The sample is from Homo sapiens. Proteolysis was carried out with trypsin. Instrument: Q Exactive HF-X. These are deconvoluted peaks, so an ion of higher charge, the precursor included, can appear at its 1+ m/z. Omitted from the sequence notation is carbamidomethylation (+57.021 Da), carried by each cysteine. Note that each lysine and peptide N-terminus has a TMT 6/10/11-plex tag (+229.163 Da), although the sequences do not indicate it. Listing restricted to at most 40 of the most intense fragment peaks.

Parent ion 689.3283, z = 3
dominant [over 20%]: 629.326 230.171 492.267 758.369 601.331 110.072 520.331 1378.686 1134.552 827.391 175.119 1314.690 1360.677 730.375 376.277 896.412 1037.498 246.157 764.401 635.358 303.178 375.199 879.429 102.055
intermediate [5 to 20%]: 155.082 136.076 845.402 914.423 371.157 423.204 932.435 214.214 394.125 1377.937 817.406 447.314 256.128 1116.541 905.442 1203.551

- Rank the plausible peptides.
  FDHESSPGTDEDKSG [99%]

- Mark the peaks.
  y3 520.331 | y4 635.358 | y5 764.401 | y6 879.429 | y8 1037.498 | y9 1134.552 | b2 492.267 | b3 629.326 | b4 758.369 | b5 845.402 | b5^2 423.204 | b6 932.435 | y9-H2O 1116.541 | b5-H2O 827.391 | b6-H2O 914.423 | a3 601.331 | a4 730.375 | a5 817.406 | int. PG 155.082 | int. PGT 256.128 | int. PGTD 371.157 | E immonium 102.055 | H immonium 110.072 | tag ion 230.171

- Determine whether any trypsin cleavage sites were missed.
  1, on the C-terminal side of K13.